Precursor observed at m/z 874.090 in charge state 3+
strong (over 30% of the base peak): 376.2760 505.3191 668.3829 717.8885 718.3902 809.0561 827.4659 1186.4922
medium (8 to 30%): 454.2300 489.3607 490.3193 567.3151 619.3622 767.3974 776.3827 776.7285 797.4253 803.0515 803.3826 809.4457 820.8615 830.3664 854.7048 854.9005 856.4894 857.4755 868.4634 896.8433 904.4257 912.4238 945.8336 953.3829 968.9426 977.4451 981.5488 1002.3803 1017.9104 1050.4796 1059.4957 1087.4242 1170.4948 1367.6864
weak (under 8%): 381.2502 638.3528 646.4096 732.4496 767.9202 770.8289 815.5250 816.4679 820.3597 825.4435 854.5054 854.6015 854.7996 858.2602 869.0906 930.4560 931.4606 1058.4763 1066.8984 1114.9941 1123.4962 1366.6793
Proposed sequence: [TMT6plex]-M[Oxidation]LDS[Phospho]DAEVPQEVLAEYEK[TMT6plex], probability 90%
Formula: C105[13C]8H181N22[15N]2O42PS; Calculated mass: 2619.2433 Da; Intensity explained: 39%; Backbone bonds with an ion: 8 of 17; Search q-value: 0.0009; Protein's organism: Plasmodium falciparum; Precursor neutral mass: 2619.248 Da; Order not shown by the fragments: M1-E7, P9-V12
What each peak is: {"376.2760": "y1", "454.2300": "int. EVPQ", "505.3191": "y2", "567.3151": "int. PQEVL", "638.3528": "int. PQEVLA", "668.3829": "y3", "717.8885": "y10²⁺", "718.3902": "y10²⁺ M+1", "797.4253": "y4", "868.4634": "y5", "981.5488": "y6", "1087.4242": "b7", "1186.4922": "b8"}

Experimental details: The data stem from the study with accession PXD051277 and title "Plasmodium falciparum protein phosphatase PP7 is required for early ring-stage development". Sample organism: Plasmodium falciparum 3D7. The sample: strain: 3D7 DiCre PP7-HA:loxP; material: schizonts (saponin-lysed parasite pellet); medium: RPMI 1640 with Albumax II in human erythrocytes; extract: SMOAC phosphopeptide enrichment, basic reversed-phase fractionation; tmt channels: vehicle (DMSO) vs rapamycin-induced PP7 disruption, 5 each; fraction: fraction 4. Proteolysis was carried out with trypsin. Instrument: Orbitrap Eclipse, CID.